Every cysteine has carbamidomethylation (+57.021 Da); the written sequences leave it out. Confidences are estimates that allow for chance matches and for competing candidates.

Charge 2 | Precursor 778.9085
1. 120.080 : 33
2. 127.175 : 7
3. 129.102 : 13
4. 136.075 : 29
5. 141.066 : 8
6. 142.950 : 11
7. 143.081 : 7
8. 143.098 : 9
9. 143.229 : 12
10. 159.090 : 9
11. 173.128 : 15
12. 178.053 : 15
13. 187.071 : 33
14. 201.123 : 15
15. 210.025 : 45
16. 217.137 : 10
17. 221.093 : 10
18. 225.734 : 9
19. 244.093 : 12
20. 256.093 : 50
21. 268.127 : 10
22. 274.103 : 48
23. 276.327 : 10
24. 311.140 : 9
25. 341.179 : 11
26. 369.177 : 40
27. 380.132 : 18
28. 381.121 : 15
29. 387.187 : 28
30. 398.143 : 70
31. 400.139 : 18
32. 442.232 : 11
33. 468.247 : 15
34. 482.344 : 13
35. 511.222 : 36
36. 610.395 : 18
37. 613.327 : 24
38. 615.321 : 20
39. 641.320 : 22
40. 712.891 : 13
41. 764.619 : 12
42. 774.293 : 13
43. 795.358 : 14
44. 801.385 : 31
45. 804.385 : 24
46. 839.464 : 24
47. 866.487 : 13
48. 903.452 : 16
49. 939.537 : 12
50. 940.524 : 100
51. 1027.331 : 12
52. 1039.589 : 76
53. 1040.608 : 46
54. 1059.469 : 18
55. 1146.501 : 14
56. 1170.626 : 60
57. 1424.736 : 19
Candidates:
1. DASLMVTNDGATILK[Label:13C(6)15N(2)] (confidence 99%)
Formula: C59[13C]6H113N15[15N]2O24S; Error: +1.1 ppm; Cleavages seen: 8 of 14; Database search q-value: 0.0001; Protein: T-complex protein 1 subunit beta (CCT2, P78371); Location: 58-72; Taxon: Homo sapiens
Peak identities: 482.344 y4; 610.395 y6; 839.464 y8; 940.524 y9; 1039.589 y10; 1170.626 y11; 187.071 b2; 274.103 b3; 387.187 b4; 1424.736 y14-17; 712.891 y14-17^2+; 256.093 b3-18; 369.177 b4-18; 244.093 internal-DGA

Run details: Species: Homo sapiens. The sample: strain: HEK293T; material: cells; extract: FLAG pull-down of PP7-tagged RNA. For digestion, trypsin was used. Acquisition: HCD on Orbitrap Fusion.